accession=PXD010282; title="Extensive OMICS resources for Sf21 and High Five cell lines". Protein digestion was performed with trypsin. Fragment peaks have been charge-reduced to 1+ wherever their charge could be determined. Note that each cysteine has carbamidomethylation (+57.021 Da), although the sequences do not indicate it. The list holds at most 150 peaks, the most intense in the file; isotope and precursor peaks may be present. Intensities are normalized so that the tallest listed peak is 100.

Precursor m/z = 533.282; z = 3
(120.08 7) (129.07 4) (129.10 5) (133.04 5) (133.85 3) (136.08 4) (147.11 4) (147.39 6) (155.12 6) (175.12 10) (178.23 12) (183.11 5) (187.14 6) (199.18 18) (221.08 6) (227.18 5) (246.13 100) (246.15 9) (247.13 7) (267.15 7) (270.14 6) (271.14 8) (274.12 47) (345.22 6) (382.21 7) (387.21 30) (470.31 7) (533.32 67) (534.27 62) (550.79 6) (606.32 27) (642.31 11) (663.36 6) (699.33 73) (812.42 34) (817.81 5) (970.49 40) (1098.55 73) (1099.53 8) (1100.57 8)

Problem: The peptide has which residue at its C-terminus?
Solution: Arginine [R].

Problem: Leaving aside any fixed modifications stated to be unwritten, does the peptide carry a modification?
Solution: No modifications to list.

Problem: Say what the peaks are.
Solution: y1 at 175.12; y2 at 246.15; y3 at 345.22; y5 at 642.31; y6 at 699.33; y7 at 812.42; y9 at 970.49; y11 at 1098.55; y12^2+ at 606.32; b2 at 274.12; b3 at 387.21; a1 at 133.04; a2 at 246.13; int(GA) at 129.07; int(LL-CO) at 199.18; int(LL) at 227.18; a2 isotope at 247.13

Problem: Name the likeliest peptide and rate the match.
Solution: CLLLGAGTLGCHVAR (confidence 0.99)

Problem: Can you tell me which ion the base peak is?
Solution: m/z: 246.13 | Ion: a2 | Description: the first 2 residues (CL), charge 1+, minus CO

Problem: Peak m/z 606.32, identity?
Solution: The ion observed at m/z 606.32 is y12^2+. It represents the last 12 residues (LGAGTLGCHVAR), charge 2+.

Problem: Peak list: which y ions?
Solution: y1, y2, y3, y5, y6, y7, y9, y11 and y12.